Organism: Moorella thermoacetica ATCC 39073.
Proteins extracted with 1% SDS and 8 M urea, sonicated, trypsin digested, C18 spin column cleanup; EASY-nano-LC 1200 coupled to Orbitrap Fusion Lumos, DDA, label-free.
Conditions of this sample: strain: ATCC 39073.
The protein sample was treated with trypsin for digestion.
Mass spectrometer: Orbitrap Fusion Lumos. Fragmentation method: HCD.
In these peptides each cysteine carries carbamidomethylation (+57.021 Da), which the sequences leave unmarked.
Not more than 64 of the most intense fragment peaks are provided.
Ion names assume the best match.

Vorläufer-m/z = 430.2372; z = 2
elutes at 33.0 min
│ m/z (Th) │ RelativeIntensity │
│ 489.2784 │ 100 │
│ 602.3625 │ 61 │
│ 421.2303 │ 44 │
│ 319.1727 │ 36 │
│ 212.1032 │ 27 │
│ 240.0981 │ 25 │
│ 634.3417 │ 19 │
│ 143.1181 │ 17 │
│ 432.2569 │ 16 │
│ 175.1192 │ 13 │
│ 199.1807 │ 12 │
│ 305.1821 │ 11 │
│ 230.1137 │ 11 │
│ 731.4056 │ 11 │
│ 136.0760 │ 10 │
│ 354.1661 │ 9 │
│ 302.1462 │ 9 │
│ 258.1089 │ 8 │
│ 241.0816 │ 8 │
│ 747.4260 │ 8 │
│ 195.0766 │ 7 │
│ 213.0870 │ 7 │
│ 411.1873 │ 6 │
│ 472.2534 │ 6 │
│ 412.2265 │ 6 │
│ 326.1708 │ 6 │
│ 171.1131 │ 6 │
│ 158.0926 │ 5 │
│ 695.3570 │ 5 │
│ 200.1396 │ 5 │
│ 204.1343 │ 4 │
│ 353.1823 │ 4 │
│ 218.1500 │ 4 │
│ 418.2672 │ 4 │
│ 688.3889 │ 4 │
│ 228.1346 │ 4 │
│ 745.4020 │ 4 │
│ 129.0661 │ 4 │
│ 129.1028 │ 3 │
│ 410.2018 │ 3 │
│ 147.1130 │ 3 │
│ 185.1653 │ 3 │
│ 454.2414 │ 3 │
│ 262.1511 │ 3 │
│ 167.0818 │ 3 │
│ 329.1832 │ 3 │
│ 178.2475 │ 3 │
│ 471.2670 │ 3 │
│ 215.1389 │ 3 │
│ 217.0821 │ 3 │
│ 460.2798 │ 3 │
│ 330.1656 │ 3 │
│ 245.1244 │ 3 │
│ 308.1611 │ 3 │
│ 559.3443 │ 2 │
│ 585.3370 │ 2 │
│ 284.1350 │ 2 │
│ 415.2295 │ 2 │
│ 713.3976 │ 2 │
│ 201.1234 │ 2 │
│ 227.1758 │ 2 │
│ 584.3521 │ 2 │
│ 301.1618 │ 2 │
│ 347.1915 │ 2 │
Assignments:
ion	m/z
int(IG-CO)	143.1181
y1-NH3	158.0926
int(IG)	171.1131
y1	175.1192
int(GLG)	228.1346
a2	230.1137
b2-H2O	240.0981
b2-NH3	241.0816
y2-NH3	245.1244
b2	258.1089
y2	262.1511
y3-H2O	301.1618
y3-NH3	302.1462
y3	319.1727
b3-H2O	353.1823
b3-NH3	354.1661
b4-H2O	410.2018
b4-NH3	411.1873
y4-NH3	415.2295
parent-H2O 2+	421.2303
y4	432.2569
y5-H2O	471.2670
y5-NH3	472.2534
y5	489.2784
y6-H2O	584.3521
y6-NH3	585.3370
y6	602.3625
y7-H2O	713.3976
y7	731.4056
Top hit: QEIGLGSR [very strong, 99%]
Mods: none; Monoisotopic mass: 858.4559 Da; Mass error: +4.6 ppm; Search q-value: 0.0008; Measured neutral mass: 858.460 Da; Cleavage: one end was not made by the enzyme; Order not fixed by the main ion series: none